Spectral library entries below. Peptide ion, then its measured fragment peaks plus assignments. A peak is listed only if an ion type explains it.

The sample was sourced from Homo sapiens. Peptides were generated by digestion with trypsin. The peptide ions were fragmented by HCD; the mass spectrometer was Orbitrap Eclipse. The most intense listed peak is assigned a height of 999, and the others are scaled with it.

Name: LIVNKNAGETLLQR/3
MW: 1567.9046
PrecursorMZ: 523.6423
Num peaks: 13
175.118 351 y1
199.180 999 a2
227.175 360 b2
416.266 559 y3
565.322 349 y10(2+)
630.392 362 y5
663.369 531 y12-NH3(2+)
671.877 661 y12(2+)
672.381 690 y12(2+) 13C
816.455 378 y7
887.492 473 y8
1001.548 535 y9
1129.636 245 y10
Assignment confidence: firm

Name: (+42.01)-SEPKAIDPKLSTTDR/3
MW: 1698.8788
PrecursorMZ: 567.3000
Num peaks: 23
130.050 26 b1
173.128 71 internal-LS-CO
175.118 104 y1
183.113 27 internal-LS-H2O
201.123 23 internal-LS
226.154 406 internal-PK
241.082 26 b2-H2O
339.240 77 internal-PKL
391.193 28 y3
410.274 36 internal-PKAI
410.730 110 y7(2+)
459.256 999 y8(2+)
492.242 46 y4
525.303 324 internal-PKAID
555.279 93 b5
579.273 386 y5
608.829 30 y11(2+)
668.359 51 b6
692.357 690 y6
721.406 77 y13(2+)
765.372 45 b7-H2O
783.387 681 b7
820.453 74 y7
Assignment confidence: firm

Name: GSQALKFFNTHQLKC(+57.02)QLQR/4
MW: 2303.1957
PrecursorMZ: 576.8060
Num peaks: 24
117.065 160 a2
120.080 229 imm F
127.050 182 b2-H2O
175.120 249 y1
344.158 371 b4
404.221 233 y9(3+)
416.264 290 y3
528.787 368 y8-NH3(2+)
537.294 340 y8(2+)
544.316 231 y4
572.557 494 prec-NH3(4+)
605.830 404 y9(2+)
616.666 564 y14(3+)
654.362 291 y15(3+)
678.036 644 y16(3+)
704.361 472 y5
713.377 282 y11(2+)
715.389 856 b7-NH3
786.910 488 y12(2+)
832.445 394 y6
860.442 999 y13(2+)
924.496 274 y14(2+)
945.523 319 y7
1073.591 232 y8
Assignment confidence: firm

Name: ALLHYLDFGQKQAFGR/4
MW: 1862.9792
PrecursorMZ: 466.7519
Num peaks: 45
110.071 383 imm H
120.081 583 imm F
136.076 284 imm Y
157.133 831 a2
175.118 130 y1
185.129 135 b2
205.097 70 internal-FG
223.155 193 internal-LH-CO
232.141 213 y2
251.151 694 internal-LH
273.136 84 internal-HY-CO
301.130 158 internal-HY
353.705 161 y6(2+)
364.236 130 internal-LLH
379.210 333 y3
392.182 127 internal-YLD
407.275 76 a4
414.215 255 internal-LHY
417.735 65 y7(2+)
435.273 158 b4
437.730 94 y8-NH3(2+)
446.245 422 y8(2+)
450.248 639 y4
511.267 97 y9-NH3(2+)
519.779 707 y9(2+)
522.933 411 y13(3+)
529.242 346 internal-HYLD
560.626 133 y14(3+)
561.284 274 y5-NH3
568.780 74 y10-NH3(2+)
569.287 79 y10-NH3(2+) 13C
577.293 266 y10(2+)
578.306 999 y5
598.331 129 b5
625.319 77 y11-NH3(2+)
633.835 242 y11(2+)
706.400 569 y6
706.848 110 y12-NH3(2+)
715.367 629 y12(2+)
783.898 94 y13(2+)
784.398 174 y13(2+) 13C
826.446 219 b7
834.454 78 y7
891.477 229 y8
1153.587 155 y10
Assignment confidence: firm

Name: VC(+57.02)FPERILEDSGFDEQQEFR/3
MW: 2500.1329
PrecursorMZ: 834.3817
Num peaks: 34
120.080 525 imm F
175.119 108 y1
232.111 161 a2
260.106 647 b2
322.188 212 y2
407.172 71 b3
451.230 91 y3
579.289 187 y4
707.346 202 y5
738.410 68 internal-PERILE
818.383 69 y6-H2O
819.369 64 y6-NH3
836.391 376 y6
902.454 67 b7
934.395 55 y7-NH3
951.417 540 y7
1015.537 95 b8
1038.984 87 y17-H2O(2+)
1039.483 142 y17-NH3(2+)
1047.989 931 y17(2+)
1098.491 157 y8
1112.523 143 y18-H2O(2+)
1121.524 999 y18(2+)
1144.571 143 b9
1155.506 213 y9
1193.032 50 y19-NH3(2+)
1201.537 145 y19(2+)
1202.040 290 y19(2+) 13C
1242.541 288 y10
1259.599 224 b10
1346.638 60 b11
1357.562 146 y11
1403.664 147 b12
1486.609 96 y12
Assignment confidence: firm